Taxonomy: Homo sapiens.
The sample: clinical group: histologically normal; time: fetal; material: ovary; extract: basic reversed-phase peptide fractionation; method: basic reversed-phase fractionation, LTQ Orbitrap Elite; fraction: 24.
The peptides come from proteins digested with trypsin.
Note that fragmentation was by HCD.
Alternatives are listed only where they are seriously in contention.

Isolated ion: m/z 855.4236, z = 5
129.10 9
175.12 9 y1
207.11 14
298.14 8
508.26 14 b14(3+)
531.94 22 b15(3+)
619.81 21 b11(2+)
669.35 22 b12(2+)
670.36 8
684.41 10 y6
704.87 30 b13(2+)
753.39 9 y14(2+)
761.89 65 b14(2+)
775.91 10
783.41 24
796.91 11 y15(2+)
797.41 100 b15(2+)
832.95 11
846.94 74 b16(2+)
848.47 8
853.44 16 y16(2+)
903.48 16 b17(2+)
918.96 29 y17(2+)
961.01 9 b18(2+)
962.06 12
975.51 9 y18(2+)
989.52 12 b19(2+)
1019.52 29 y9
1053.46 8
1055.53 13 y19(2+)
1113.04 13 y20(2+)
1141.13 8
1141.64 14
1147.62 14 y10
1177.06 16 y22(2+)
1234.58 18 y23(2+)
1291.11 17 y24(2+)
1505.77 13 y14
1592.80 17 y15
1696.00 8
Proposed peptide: [+43.0058]-KPRPTRAEGSDVANAVLDGADC[+57.0215]IMLSGETAKGDYPLEAVR [99%]
Modifications: carbamylation on the N-terminus and carbamidomethylation on C22
Calculated monoisotopic mass: 4272.0903 Da
Precursor error: -2.0 ppm
Intensity explained: 82%
Protein: Pyruvate kinase PKM (PKM, P14618)
Protein's organism: Homo sapiens
Precursor neutral mass: 4272.082 Da
Order not fixed by the main ion series: K1-D11, G27-A30, G32-Y34, P35-V39